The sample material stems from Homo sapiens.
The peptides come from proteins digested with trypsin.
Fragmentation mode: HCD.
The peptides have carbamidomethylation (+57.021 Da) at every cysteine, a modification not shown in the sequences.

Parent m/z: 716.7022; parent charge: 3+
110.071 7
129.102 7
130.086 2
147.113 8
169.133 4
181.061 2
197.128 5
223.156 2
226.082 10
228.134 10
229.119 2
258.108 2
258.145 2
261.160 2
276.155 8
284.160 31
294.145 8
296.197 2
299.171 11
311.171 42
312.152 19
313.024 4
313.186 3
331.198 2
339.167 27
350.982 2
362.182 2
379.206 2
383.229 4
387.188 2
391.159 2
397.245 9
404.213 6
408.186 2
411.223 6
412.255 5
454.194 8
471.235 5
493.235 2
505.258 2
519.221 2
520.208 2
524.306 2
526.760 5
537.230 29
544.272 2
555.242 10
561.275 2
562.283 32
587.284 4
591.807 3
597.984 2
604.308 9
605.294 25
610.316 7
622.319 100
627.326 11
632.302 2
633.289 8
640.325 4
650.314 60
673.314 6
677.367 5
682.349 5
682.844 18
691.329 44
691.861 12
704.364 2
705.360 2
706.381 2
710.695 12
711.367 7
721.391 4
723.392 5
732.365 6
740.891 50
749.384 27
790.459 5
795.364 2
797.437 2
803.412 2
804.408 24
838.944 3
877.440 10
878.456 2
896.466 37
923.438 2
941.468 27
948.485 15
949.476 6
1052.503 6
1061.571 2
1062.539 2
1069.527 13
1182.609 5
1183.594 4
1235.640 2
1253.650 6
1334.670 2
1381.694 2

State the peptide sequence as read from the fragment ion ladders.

The precursor sits at m/z 716.7022 with charge 3+, so the neutral mass is 2147.085 Da.

The y ladder begins at 19.018 (water plus a proton) and is read from the C-terminus:
y1 147.113: +128.095 = K
y2 276.155: +129.042 = E
y3 404.213: +128.058 = Q
y4 505.258: +101.045 = T
y5 562.283: +57.025 = G
y6 691.329: +129.046 = E
y7 804.408: +113.079 = L/I
y8 941.468: +137.060 = H
y9 1069.527: +128.059 = Q
y10 1182.609: +113.082 = L/I
y11 1253.650: +71.041 = A
y12 1381.694: +128.044 = Q
The whole peptide (MH+) lies 766.40 above the last y ion, matching an unassigned stretch

b series, read from the N-terminus, starting from a proton (1.007):
b? 226.082: +225.075 = an unassigned stretch
b? 339.167: +113.085 = L/I
b? 454.194: +115.027 = D
b? 555.242: +101.048 = T

Joining the ladders at b 555.242 and y 1381.694: 212.16 = perhaps L/I + V (order unknown)

Combined: [gap 225.075]LDT[gap 212.16]QALQHLEGTQEK. These steps give only the mass of each gap. Any L could be I.

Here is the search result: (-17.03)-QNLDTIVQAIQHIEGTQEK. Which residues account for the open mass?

225.075: (-17.03)-QN, 225.075 by calculation
212.16: IV, 212.152 by calculation
The peptide's calculated mass is 2147.086 Da.

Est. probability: 0.99
Peak labels: 110.071 = immonium H | 129.102 = y1-H2O+ | 130.086 = y1-NH3+ | 147.113 = y1+ | 226.082 = b2+ | 228.134 = internal-NL | 229.119 = internal-LD | 258.108 = internal-QE | 258.145 = y2-H2O+ | 276.155 = y2+ | 299.171 = internal-VQA | 311.171 = a3+ | 313.186 = internal-QAI | 339.167 = b3+ | 379.206 = internal-IQH | 387.188 = y3-NH3+ | 404.213 = y3+ | 412.255 = internal-IVQA | 454.194 = b4+ | 471.235 = y8++ | 505.258 = y4+ | 526.760 = y9-NH3++ | 537.230 = b5-H2O+ | 544.272 = y5-H2O+ | 555.242 = b5+ | 562.283 = y5+ | 591.807 = y10++ | 627.326 = y11++ | 650.314 = b6-H2O+ | 673.314 = y6-H2O+ | 682.349 = y12-H2O++ | 682.844 = y12-NH3++ | 691.329 = y6+ | 710.695 = precursor-H2O+++ | 740.891 = y13++ | 749.384 = b7-H2O+ | 797.437 = y14++ | 804.408 = y7+ | 838.944 = y15-H2O++ | 877.440 = b8-H2O+ | 896.466 = y16-H2O++ | 941.468 = y8+ | 948.485 = b9-H2O+ | 1052.503 = y9-NH3+ | 1061.571 = b10-H2O+ | 1062.539 = b10-NH3+ | 1069.527 = y9+ | 1182.609 = y10+ | 1235.640 = y11-H2O+ | 1253.650 = y11+ | 1381.694 = y12+